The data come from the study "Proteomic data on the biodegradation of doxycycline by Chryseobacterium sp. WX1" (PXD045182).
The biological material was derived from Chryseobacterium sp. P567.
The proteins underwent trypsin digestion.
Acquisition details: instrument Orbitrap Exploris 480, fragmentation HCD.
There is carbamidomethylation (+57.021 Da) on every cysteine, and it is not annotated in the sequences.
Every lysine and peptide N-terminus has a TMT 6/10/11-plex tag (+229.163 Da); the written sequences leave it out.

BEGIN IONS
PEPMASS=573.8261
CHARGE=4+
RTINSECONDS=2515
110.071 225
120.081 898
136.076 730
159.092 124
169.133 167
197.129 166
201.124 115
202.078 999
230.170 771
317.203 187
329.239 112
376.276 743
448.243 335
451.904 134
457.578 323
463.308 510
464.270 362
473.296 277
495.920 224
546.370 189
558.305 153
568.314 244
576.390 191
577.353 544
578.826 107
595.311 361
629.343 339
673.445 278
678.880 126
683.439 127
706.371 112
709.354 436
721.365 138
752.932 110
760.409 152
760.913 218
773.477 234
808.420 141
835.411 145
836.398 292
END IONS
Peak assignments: y4 683.44, y8²⁺ 578.83, y9²⁺ 629.34, y10²⁺ 678.88, y11²⁺ 760.41, b1 317.20, b2 464.27, b3 577.35, b5 773.48, imm H 110.07, imm F 120.08, imm Y 136.08, cleaved tag 230.17, y11²⁺ iso1 760.91
Peptide: SFIPVYVTENMVGHKL
Estimated confidence: 99%
Molecular formula: C101[13C]8H172N22[15N]2O27S; Theoretical neutral mass: 2291.2754 Da; Share of listed intensity explained: 42%; Measured neutral mass: 2291.275 Da; Termini: one end was not made by the enzyme